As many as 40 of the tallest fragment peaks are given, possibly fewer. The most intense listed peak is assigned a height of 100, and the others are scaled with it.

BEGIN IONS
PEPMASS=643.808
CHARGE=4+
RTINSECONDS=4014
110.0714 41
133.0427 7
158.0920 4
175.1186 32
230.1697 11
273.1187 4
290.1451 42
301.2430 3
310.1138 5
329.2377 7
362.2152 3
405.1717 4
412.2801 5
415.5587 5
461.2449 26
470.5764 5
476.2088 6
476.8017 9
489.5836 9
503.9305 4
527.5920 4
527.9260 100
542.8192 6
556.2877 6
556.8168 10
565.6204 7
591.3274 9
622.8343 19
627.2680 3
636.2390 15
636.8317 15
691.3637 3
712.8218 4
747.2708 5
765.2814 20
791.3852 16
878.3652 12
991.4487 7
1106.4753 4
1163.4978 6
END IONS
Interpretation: [TMT6plex]-VHK[TMT6plex]EC[Carbamidomethyl]C[Carbamidomethyl]HGDLLEC[Carbamidomethyl]ADDR
Conf.: very strong, 99%
Next best: none
Calculated monoisotopic mass: 2571.2034 Da | Intensity explained: 82% | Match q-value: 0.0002 | Protein match: Albumin (ALB, P02769) | Protein's organism: Bos taurus | Order not fixed by the main ion series: H2-K3
Explained peaks: immonium H 110.0714; immonium C(cam) 133.0427; y1-NH3 158.0920; y1 175.1186; tag ion 230.1697; y2-NH3 273.1187; y2 290.1451; a1 301.2430; y5-NH3 2+ 310.1138; b1 329.2377; y3 405.1717; b3 2+ 412.2801; b7 3+ 470.5764; y4 476.2088; b4 2+ 476.8017; b8 3+ 489.5836; b9 3+ 527.9260; b5 2+ 556.8168; b10 3+ 565.6204; y5 636.2390; b6 2+ 636.8317; y6-H2O 747.2708; y6 765.2814; b9 2+ 791.3852; y7 878.3652; y8 991.4487; y9 1106.4753; y10 1163.4978

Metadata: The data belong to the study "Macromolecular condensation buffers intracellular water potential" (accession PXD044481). Sample: Mus musculus. The sample: material: primary lung fibroblasts; tmt channels: control, hypoosmotic, hyperosmotic, low temperature, high temperature (duplicates) mixed in one run. The digesting enzyme was trypsin. Data were collected with HCD fragmentation on Q Exactive.